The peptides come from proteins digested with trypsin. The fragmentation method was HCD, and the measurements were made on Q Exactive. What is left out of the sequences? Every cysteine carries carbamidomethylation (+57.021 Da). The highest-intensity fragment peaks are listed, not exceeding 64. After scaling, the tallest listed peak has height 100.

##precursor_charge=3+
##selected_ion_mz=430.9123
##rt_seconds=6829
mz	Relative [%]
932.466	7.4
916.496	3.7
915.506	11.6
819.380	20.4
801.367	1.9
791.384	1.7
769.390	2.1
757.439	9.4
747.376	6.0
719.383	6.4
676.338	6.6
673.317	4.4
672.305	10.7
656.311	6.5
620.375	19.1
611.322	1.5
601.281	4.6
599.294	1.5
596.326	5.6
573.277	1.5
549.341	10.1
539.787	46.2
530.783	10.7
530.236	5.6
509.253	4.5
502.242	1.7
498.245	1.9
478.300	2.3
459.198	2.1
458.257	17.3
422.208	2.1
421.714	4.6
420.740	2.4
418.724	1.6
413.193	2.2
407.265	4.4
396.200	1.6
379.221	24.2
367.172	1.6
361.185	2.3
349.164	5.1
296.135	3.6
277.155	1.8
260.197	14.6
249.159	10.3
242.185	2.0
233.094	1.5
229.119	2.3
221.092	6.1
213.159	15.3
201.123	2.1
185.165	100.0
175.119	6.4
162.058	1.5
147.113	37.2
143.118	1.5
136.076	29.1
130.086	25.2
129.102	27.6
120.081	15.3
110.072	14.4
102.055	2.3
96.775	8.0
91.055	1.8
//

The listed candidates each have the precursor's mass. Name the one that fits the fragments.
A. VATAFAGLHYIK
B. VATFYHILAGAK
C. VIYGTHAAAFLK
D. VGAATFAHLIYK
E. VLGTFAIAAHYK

C = VIYGTHAAAFLK.

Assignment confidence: near certain
Identified fragments:
a(2): 185.165
y(10)(2+): 539.787
y(1): 147.113
imm Y: 136.076
y(1)-H2O: 129.102
y(1)-NH3: 130.086
y(7)(2+): 379.221
y(6): 620.375
y(9)(2+): 458.257
imm F: 120.081
b(2): 213.159
y(2): 260.197
imm H: 110.072
y(9): 915.506
y(10)-H2O(2+): 530.783
int IY-CO: 249.159
y(5): 549.341
y(7): 757.439
int YG: 221.092
y(11)(2+): 596.326
y(3): 407.265
int GTH: 296.135
y(8)-H2O(2+): 420.740
y(4): 478.300
int AAAF: 361.185
int YGTH: 459.198
y(2)-H2O: 242.185
int IY: 277.155
int GTHA: 367.172